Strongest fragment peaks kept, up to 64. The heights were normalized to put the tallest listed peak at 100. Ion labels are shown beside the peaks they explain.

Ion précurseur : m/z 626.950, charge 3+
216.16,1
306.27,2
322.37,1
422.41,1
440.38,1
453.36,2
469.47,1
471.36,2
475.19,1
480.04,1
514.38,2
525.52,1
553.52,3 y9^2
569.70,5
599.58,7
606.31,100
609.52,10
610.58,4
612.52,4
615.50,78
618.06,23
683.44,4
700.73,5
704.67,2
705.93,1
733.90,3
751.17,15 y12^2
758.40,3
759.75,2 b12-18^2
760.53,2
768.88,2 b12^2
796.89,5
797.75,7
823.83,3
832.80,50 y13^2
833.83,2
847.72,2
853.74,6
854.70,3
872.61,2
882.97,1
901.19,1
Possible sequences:
- [Carbamidomethyl]-GTYTMYFDHYAEVPK - 0.85
Elemental formula: C87H119N19O26S | Calculated mass: 1877.8294 Da | Bonds covered: 4 of 14 | Measured neutral mass: 1877.828 Da

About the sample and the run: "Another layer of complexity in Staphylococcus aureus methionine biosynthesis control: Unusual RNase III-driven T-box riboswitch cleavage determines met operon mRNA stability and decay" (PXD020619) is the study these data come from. The sample comes from Staphylococcus aureus subsp. aureus str. Newman. Recorded for this sample: strain: Newman; material: cells; medium: chemically defined medium without methionine; treatment: methionine addition after methionine deprivation; dose: 10 mM methionine. The digestion used trypsin. Expect fragment mass errors of up to 0.5 m/z.